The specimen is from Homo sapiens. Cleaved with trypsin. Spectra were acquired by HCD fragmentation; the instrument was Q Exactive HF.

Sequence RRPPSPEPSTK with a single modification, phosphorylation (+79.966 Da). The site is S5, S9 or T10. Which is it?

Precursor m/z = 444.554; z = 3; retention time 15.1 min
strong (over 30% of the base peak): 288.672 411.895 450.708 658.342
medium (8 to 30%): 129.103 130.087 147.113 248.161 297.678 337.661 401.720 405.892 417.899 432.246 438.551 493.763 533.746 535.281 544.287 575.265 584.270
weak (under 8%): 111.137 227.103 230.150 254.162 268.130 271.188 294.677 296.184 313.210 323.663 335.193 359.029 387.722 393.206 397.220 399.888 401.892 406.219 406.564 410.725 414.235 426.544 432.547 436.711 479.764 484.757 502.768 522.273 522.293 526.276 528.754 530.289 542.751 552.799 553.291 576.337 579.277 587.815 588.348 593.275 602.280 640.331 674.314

Ion evidence (y_4 at 432.246, b_7^2+ at 450.708 and y_6 at 658.342) fits S5, not S9. There is a fit between y_4 at 432.246, b_7^2+ at 450.708 and y_6 at 658.342 and S5, and none between y_4 at 432.246, b_7^2+ at 450.708 and y_6 at 658.342 and T10. Position of the modification: S5. Written out: RRPPS(ph)PEPSTK.

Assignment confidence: firm, 99%
Peak labels: 129.103 (y_1-H2O); 130.087 (y_1-NH3); 147.113 (y_1); 227.103 (internal PE); 230.150 (y_2-H2O); 248.161 (y_2); 254.162 (b_4^2+); 288.672 (b_5-H3PO4^2+); 296.184 (b_2-NH3); 313.210 (b_2); 335.193 (y_3); 337.661 (b_5^2+); 401.720 (b_7-H3PO4^2+); 411.895 (p-H3PO4^3+); 414.235 (y_4-H2O); 432.246 (y_4); 438.551 (p-H2O^3+); 450.708 (b_7^2+); 493.763 (b_9-H3PO4^2+); 533.746 (b_9-H2O^2+); 542.751 (b_9^2+); 544.287 (b_10-H3PO4^2+); 576.337 (b_5-H3PO4); 579.277 (y_10-H2O^2+); 584.270 (b_10-H2O^2+); 593.275 (b_10^2+); 640.331 (y_6-H2O); 658.342 (y_6); 674.314 (b_5)